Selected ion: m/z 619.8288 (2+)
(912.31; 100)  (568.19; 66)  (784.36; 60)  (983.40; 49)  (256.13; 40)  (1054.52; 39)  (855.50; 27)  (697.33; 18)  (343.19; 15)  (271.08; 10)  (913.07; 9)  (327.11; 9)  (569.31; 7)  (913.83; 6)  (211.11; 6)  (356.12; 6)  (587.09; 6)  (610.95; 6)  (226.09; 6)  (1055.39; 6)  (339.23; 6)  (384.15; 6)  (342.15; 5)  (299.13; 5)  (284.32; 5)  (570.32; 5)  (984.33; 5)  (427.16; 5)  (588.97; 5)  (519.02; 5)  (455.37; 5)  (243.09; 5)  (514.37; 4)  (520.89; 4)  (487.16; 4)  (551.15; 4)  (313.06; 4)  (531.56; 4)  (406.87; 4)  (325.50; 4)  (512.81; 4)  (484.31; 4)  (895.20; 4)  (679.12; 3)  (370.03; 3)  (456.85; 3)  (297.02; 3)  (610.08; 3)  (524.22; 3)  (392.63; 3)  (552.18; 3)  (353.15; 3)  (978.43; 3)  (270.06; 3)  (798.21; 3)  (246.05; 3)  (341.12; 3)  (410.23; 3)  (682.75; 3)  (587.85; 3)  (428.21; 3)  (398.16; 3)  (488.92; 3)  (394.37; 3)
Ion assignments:
855.50 → y8
983.40 → y9 +K
1054.52 → y10 +A
256.13 → b3 +SPA
384.15 → b4 +K
568.19 → b6 +SP
327.11 → y6-H2O(2+)
551.15 → b6-NH3
569.31 → b6+i
984.33 → y9+i
1055.39 → y10+i
Proposed sequence: SPAKSPNPSTPR
Probability correct: 75%

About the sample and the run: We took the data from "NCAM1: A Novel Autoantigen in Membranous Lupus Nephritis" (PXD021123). Sample species: Homo sapiens. Proteolytic enzyme: trypsin. Spectrometer: Orbitrap Fusion Lumos. MS2 resolution: low (0.5 m/z tolerance).